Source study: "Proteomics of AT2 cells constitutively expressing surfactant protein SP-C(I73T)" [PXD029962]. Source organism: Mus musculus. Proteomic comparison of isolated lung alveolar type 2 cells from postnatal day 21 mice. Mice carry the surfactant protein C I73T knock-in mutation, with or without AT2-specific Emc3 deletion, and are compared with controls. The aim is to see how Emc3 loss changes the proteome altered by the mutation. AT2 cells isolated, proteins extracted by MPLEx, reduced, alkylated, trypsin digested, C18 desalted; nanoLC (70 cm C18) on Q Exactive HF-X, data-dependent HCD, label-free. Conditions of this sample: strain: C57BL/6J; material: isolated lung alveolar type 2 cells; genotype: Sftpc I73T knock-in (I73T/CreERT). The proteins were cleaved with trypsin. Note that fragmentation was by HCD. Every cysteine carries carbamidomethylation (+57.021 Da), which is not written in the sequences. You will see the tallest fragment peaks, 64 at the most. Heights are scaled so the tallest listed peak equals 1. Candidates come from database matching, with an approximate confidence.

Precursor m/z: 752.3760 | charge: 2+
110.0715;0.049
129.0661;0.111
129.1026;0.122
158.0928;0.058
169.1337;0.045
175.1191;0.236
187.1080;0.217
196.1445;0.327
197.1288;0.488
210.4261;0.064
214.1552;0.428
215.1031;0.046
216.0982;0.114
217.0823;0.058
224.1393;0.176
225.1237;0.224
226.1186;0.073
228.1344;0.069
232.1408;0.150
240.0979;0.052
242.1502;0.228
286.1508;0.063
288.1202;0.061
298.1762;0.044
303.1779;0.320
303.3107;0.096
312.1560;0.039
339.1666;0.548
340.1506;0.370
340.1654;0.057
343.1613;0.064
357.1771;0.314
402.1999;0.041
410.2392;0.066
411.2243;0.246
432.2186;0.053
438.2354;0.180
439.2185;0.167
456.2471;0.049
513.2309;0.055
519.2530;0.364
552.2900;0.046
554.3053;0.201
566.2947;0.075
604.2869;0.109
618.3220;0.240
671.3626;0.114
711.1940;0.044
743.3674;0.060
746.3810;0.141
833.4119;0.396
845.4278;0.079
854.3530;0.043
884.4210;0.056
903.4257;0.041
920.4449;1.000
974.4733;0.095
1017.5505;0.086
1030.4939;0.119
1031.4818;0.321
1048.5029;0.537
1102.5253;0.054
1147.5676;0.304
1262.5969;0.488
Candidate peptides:
1. QLDVQSSQVSEAGR: 0.99
Formula: C60H102N20O25; Calculated mass: 1502.7325 Da; Precursor error: +3.3 ppm; Explained intensity: 75%; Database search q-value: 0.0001; Taxon: Mus musculus; Neutral mass: 1502.737 Da
What each peak is: 175.1191: y1; 232.1408: y2; 303.1779: y3; 432.2186: y4; 519.2530: y5; 618.3220: y6; 746.3810: y7; 833.4119: y8; 920.4449: y9; 1048.5029: y10; 1147.5676: y11; 1262.5969: y12; 242.1502: b2; 357.1771: b3; 456.2471: b4; 158.0928: y1-NH3; 286.1508: y3-NH3; 903.4257: y9-NH3; 1030.4939: y10-H2O; 1031.4818: y10-NH3; 224.1393: b2-H2O; 225.1237: b2-NH3; 339.1666: b3-H2O; 340.1506: b3-NH3; 438.2354: b4-H2O; 439.2185: b4-NH3; 566.2947: b5-H2O; 214.1552: a2; 743.3674: prec-H2O++; 129.0661: AG internal; 187.1080: VS internal; 215.1031: DV internal; 216.0982: QS internal; 217.0823: SE internal; 228.1344: VQ internal; 288.1202: SEA internal; 343.1613: DVQ internal; 402.1999: VQSS internal